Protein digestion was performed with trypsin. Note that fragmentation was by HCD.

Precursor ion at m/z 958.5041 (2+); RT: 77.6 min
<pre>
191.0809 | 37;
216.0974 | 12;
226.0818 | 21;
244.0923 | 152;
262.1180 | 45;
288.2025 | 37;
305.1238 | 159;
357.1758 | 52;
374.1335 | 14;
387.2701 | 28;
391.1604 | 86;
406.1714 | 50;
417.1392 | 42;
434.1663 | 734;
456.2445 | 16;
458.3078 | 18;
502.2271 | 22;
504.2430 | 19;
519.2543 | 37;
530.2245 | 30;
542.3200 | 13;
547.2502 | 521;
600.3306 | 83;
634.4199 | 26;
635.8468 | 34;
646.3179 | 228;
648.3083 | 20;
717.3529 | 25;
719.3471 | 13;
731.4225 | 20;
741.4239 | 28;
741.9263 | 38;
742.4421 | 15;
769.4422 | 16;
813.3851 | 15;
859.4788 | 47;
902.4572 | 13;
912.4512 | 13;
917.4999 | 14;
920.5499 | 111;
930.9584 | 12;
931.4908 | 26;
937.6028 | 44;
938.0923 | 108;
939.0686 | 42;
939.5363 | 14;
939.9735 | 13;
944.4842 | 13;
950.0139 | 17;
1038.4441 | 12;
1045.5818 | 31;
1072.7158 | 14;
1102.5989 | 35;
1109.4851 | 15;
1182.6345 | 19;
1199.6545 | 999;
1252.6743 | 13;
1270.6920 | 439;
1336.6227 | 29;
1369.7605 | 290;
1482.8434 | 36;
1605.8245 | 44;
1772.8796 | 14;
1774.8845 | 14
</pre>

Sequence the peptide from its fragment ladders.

A precursor at m/z 958.5041 with charge 2+ means a neutral mass of 1914.994 Da.

Here is the y series, read from the C-terminus and starting from water plus a proton (19.018):
y2 288.2025: +269.1847 = a gap, perhaps L/I + R
y3 387.2701: +99.0676 = V
y4 458.3078: +71.0377 = A
y6 731.4225: +273.1147 = a gap, perhaps C(+57.02) + L/I, or S + W
y7 859.4788: +128.0563 = Q
y9 1045.5818: +186.1030 = a gap, perhaps S + V
y10 1102.5989: +57.0171 = G
y11 1199.6545: +97.0556 = P
y12 1270.6920: +71.0375 = A
y13 1369.7605: +99.0685 = V
y14 1482.8434: +113.0829 = L/I
The last y ion falls 433.16 short of MH+, which corresponds to residues not identified by this step

Beginning at a proton (1.007), read the b ions from the N-terminus:
b1 191.0809: +190.0736 = F with the terminal +43.01
b2 305.1238: +114.0429 = N
b3 434.1663: +129.0425 = E
b4 547.2502: +113.0839 = L/I
b5 646.3179: +99.0677 = V
b6 717.3529: +71.0350 = A

Together the steps give (carb)-FNELVAPG[gap 186.1030]Q[gap 273.1147]AV[gap 269.1847], with each open stretch written as its mass. Any L could be I.

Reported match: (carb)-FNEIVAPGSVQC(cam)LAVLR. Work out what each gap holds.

186.1030 = SV (calculated 186.100)
273.1147 = C(cam)L (calculated 273.115)
269.1847 = LR (calculated 269.185)
Peptide mass: 1914.999 Da (calculated).

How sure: 0.99
Fragment ions:
| m/z | ion |
|---|---|
| 191.0809 | b1 |
| 216.0974 | internal NE-28 |
| 226.0818 | internal NE-18 |
| 244.0923 | internal NE |
| 288.2025 | y2 |
| 305.1238 | b2 |
| 357.1758 | internal NEI |
| 387.2701 | y3 |
| 406.1714 | a3 |
| 417.1392 | b3-17 |
| 434.1663 | b3 |
| 456.2445 | internal NEIV |
| 458.3078 | y4 |
| 519.2543 | a4 |
| 530.2245 | b4-17 |
| 547.2502 | b4 |
| 600.3306 | y11^2 |
| 635.8468 | y12^2 |
| 646.3179 | b5 |
| 717.3529 | b6 |
| 731.4225 | y6 |
| 741.9263 | y14^2 |
| 859.4788 | y7 |
| 1045.5818 | y9 |
| 1102.5989 | y10 |
| 1182.6345 | y11-17 |
| 1199.6545 | y11 |
| 1252.6743 | y12-18 |
| 1270.6920 | y12 |
| 1369.7605 | y13 |
| 1482.8434 | y14 |